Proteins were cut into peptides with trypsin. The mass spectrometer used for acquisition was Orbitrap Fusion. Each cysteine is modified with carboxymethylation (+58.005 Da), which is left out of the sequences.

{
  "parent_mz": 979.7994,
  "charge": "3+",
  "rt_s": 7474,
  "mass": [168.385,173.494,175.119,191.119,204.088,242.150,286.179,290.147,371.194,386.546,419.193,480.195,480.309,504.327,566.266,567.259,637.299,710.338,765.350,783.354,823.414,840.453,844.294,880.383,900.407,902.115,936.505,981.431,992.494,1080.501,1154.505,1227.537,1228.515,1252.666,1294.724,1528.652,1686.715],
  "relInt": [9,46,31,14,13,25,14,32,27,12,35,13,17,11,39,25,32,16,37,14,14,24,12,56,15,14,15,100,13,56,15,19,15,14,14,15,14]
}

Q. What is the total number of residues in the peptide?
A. 26 amino acid residues.

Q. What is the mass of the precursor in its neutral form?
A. 2936.376 Da, found by subtracting 1.00728 from the m/z and multiplying the difference by 3.

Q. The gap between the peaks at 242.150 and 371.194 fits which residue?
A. With a residue mass of 129.043, glutamate (E) matches the gap of 129.044.

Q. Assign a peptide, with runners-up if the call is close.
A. LQELENLIANLGTGDEM(+15.99)VTDQAFEDR
Confidence in the match: very high, 99%

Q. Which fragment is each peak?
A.
175.12: y1
242.15: b2
290.15: y2
371.19: b3
419.19: y3
566.27: y4
637.30: y5
710.34: b6-NH3
765.35: y6
823.41: b7-NH3
840.45: b7
880.38: y7
900.41: y16^2+
936.51: b8-NH3
981.43: y8
1080.50: y9
1227.54: y10
1528.65: y13
1686.72: y15

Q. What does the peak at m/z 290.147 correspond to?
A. m/z 290.147 is identified as y2, representing the last 2 residues (DR), charge 1+.